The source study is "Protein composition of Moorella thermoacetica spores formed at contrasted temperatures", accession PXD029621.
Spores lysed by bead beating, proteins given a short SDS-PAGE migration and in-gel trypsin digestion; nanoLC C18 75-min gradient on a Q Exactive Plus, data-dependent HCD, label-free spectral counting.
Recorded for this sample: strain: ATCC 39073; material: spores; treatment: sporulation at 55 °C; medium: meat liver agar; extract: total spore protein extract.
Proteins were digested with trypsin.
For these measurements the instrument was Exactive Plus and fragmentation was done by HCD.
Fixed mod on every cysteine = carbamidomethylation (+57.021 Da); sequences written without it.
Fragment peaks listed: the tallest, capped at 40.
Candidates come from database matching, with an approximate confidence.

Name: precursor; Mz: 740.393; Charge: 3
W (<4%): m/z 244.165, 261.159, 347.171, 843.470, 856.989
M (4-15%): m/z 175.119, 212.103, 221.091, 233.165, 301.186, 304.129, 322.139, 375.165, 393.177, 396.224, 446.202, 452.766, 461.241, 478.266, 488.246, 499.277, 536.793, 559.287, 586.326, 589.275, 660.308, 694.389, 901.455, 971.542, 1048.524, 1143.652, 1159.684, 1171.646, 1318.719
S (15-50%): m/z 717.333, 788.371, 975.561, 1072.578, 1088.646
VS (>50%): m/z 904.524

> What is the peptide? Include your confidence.
LRPVETFTAGVFLAGACQGPK
Conf.: 99%
Other candidates: none

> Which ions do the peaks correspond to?
175.12,b3-H2O++
233.17,FL-CO internal
244.17,y2
261.16,FL internal
301.19,y3
499.28,b9-H2O++
536.79,b10++
586.33,b11++
589.28,y5
660.31,y6
717.33,y7
788.37,y8
843.47,b7
901.46,y9
1048.52,y10
1072.58,b10
1143.65,a11
1171.65,b11
1318.72,b12